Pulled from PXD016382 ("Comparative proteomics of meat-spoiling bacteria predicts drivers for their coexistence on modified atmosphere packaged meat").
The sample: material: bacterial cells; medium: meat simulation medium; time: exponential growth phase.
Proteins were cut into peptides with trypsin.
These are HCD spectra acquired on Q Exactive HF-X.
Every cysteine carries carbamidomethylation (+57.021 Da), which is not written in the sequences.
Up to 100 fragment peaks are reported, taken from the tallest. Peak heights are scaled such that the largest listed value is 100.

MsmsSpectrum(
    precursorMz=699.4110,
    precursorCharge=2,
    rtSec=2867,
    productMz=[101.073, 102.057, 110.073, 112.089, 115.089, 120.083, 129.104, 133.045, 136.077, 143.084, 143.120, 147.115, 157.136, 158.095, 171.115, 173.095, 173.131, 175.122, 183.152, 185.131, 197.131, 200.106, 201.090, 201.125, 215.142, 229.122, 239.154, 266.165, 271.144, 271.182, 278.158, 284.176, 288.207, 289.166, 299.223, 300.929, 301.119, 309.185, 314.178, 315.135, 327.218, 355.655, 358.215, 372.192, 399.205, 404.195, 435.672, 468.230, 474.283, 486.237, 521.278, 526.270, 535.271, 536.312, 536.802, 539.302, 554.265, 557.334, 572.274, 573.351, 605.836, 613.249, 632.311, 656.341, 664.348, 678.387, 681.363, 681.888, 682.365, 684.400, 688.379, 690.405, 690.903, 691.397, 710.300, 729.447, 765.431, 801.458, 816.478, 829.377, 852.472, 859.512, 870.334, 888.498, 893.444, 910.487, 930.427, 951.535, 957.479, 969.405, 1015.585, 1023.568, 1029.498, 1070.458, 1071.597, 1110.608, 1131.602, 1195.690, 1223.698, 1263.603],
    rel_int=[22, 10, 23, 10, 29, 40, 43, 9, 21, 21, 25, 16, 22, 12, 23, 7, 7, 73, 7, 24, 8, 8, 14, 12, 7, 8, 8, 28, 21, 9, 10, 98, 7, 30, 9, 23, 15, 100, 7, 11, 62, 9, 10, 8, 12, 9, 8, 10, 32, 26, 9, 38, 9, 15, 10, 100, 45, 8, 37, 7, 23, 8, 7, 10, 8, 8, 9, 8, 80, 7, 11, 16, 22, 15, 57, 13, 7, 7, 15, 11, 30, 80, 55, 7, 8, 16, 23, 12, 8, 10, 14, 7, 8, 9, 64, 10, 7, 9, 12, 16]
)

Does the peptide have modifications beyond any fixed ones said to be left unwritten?
No, none to report.

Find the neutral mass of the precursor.
Multiplying (m/z − 1.00728) by 2 gives a neutral mass of 1396.807 Da.

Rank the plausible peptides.
1. AVRPDGSLNISLR | 0.99

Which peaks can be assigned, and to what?
112.089 R-NH3 immonium, 143.120 a2, 158.095 y1-NH3, 171.115 b2, 175.122 y1, 271.182 y2-NH3, 288.207 y2, 299.223 a3, 327.218 b3, 358.215 y3-NH3, 372.192 int GSLN, 539.302 b5, 605.836 y11-NH3++, 690.405 prec-H2O++, 690.903 prec-H2O++ M+1, 859.512 y8, 910.487 b9, 1023.568 b10, 1071.597 y10, 1110.608 b11, 1195.690 a12, 1223.698 b12

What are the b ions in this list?
b2, b3, b5, b9, b10, b11 and b12.

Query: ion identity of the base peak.
The identity of the m/z 539.302 peak is b5: the first 5 residues (AVRPD), charge 1+.

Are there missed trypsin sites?
Zero.

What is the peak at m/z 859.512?
The signal at m/z 859.512 corresponds to y8, namely the last 8 residues (GSLNISLR), charge 1+.